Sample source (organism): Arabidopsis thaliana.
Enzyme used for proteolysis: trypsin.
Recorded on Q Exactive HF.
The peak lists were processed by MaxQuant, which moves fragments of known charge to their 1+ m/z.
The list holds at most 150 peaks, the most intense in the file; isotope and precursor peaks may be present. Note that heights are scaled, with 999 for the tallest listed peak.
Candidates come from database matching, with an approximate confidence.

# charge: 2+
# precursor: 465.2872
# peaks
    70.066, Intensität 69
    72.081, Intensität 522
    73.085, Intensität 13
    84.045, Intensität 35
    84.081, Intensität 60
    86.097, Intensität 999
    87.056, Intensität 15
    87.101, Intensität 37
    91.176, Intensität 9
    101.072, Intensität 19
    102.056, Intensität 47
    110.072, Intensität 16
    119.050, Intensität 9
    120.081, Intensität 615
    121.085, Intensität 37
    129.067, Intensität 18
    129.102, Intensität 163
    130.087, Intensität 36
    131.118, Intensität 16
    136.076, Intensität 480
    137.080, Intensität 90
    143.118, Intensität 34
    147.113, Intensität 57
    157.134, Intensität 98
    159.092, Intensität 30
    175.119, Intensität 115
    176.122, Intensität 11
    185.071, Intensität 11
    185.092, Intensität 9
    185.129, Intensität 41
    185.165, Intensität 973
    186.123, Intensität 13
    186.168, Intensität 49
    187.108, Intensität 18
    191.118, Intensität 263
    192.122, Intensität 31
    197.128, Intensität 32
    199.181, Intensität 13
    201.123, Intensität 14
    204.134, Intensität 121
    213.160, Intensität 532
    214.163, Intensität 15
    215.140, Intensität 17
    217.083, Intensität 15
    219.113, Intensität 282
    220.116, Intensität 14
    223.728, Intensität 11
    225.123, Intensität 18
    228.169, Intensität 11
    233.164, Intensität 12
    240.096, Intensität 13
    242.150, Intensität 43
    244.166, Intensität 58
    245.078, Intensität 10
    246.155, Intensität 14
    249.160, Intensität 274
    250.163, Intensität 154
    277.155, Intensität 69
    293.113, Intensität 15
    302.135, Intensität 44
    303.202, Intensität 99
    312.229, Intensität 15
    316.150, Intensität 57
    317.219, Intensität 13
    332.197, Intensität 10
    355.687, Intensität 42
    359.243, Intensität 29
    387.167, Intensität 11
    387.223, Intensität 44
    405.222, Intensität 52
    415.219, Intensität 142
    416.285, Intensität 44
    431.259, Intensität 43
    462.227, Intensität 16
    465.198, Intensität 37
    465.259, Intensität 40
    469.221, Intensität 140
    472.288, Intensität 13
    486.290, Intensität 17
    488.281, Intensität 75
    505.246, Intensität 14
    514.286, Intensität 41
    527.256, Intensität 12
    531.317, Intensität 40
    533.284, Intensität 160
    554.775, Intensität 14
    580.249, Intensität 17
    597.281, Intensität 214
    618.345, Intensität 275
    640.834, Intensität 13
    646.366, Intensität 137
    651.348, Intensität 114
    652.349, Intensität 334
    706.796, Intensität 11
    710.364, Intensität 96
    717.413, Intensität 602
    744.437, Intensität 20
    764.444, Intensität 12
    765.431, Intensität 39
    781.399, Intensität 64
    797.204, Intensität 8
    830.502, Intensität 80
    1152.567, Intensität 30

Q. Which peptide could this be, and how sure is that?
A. {"VLVSDLVGK": "confident"}

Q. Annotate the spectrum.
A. 72.081 = imm V, 73.085 = imm V+i, 84.081 = imm K-NH3, 86.097 = imm L/I, 87.101 = imm L/I+i, 129.102 = y1-H2O, 130.087 = y1-NH3, 147.113 = y1, 185.165 = a2, 186.123 = y2-H2O, 186.168 = a2+i, 187.108 = y2-NH3, 204.134 = y2, 213.160 = b2, 214.163 = b2+i, 302.135 = int(VSD), 303.202 = y3, 312.229 = b3, 316.150 = int(SDL), 415.219 = int(LVSD), 416.285 = y4, 486.290 = a5, 514.286 = b5, 531.317 = y5, 618.345 = y6, 717.413 = y7, 830.502 = y8

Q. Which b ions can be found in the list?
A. b2, b3 and b5.

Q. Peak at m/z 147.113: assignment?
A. The peak at m/z 147.113 belongs to y1, i.e. the last residue (K), charge 1+.

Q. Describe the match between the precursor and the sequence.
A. The calculated value is m/z 465.2869, and the resulting error is +0.6 ppm.

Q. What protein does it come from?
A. Probable nucleoredoxin 1 (At1g60420, O80763), residues 356 to 364; number of other genes with the same peptide: 3.